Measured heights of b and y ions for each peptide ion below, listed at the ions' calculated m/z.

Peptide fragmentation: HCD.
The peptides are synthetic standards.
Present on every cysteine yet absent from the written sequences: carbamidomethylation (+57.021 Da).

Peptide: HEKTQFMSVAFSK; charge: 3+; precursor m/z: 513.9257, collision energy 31
{147.113, 375} y1|{234.145, 438} y2|{248.629, 21} b4++|{267.109, 208} b2|{276.163, 125} y5++|{312.659, 42} b5++|{319.679, 292} y6++|{381.213, 271} y3|{385.199, 62} y7++|{386.193, 146} b6++|
{395.204, 167} b3|{451.713, 83} b7++|{452.250, 354} y4|{458.733, 83} y8++|{495.229, 83} b8++|{496.251, 83} b4|{522.763, 167} y9++|{544.763, 83} b9++|{551.319, 208} y5|{573.287, 83} y10++|
{580.282, 104} b10++|{624.310, 104} b5|{637.334, 62} y11++|{638.351, 1000} y6|{701.855, 83} y12++|{769.391, 500} y7|{771.378, 125} b6|{902.419, 62} b7|{916.460, 250} y8|{989.451, 42} b8|
{1145.566, 42} y10|{1159.556, 42} b10

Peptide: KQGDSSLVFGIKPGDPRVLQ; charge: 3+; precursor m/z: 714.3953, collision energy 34
{147.076, 110} y1|{257.161, 20} b2|{260.160, 20} y2|{429.209, 20} b4|{441.246, 30} y8++|{505.293, 20} y9++|{603.273, 20} b6|{612.383, 1000} y5|{716.357, 50} b7|{765.402, 40} b15++|
{784.431, 20} y7|{815.426, 60} b8|{881.484, 160} y8|{943.013, 10} y18++|{962.494, 10} b9|{1009.579, 30} y9|{1019.516, 30} b10|{1132.600, 40} b11|{1179.684, 20} y11

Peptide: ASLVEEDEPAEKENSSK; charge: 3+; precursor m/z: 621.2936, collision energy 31
{147.113, 30} y1|{159.076, 80} b2|{234.145, 30} y2|{272.160, 110} b3|{321.177, 20} y3|{371.229, 50} b4|{435.220, 40} y4|{495.249, 220} y9++|{559.770, 80} y10++|{564.262, 60} y5|
{617.283, 130} y11++|{681.805, 320} y12++|{692.357, 70} y6|{746.326, 1000} y13++|{795.860, 680} y14++|{821.400, 40} y7|{852.402, 130} y15++|{892.437, 50} y8|{895.918, 50} y16++|{989.490, 350} y9|
{1118.532, 40} y10|{1233.559, 40} y11|{1362.602, 20} y12|{1491.645, 10} y13

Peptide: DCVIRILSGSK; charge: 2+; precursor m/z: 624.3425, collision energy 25
{147.113, 110} y1|{234.145, 70} y2|{276.065, 120} b2|{291.166, 100} y3|{375.133, 60} b3|{378.198, 220} y4|{379.205, 20} b6++|{437.279, 10} y8++|{479.263, 20} b8++|{486.814, 60} y9++|
{488.217, 20} b4|{491.282, 50} y5|{566.829, 1000} y10++|{604.366, 40} y6|{644.318, 50} b5|{757.403, 40} b6|{760.468, 70} y7|{870.487, 230} b7|{873.552, 90} y8|{957.519, 90} b8|
{972.620, 70} y9|{1014.540, 90} b9|{1101.572, 140} b10